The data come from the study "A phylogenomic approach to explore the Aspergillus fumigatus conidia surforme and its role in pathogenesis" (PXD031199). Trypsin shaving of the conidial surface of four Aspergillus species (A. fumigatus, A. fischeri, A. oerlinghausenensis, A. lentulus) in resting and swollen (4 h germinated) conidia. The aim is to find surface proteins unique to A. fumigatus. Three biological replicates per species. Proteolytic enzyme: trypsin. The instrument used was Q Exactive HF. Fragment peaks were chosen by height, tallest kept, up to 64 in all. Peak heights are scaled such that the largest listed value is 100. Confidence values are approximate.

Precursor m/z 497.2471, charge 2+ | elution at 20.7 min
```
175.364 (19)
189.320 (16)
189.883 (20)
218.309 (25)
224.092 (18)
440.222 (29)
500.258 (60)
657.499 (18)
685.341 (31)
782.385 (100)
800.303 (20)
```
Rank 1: GGPPGGAPGGGGR
ID confidence: fairly high
Modified residues: none
Error: +0.9 ppm
Share of listed intensity explained: 62%
Bonds covered: 4 of 12
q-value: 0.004
Observed mass: 992.480 Da
Specificity: one end was not made by the enzyme
Residues whose order the peaks leave open: G5-A7, P8-R13
What each peak is:
440.222	y11++
500.258	y6
685.341	y9
782.385	y10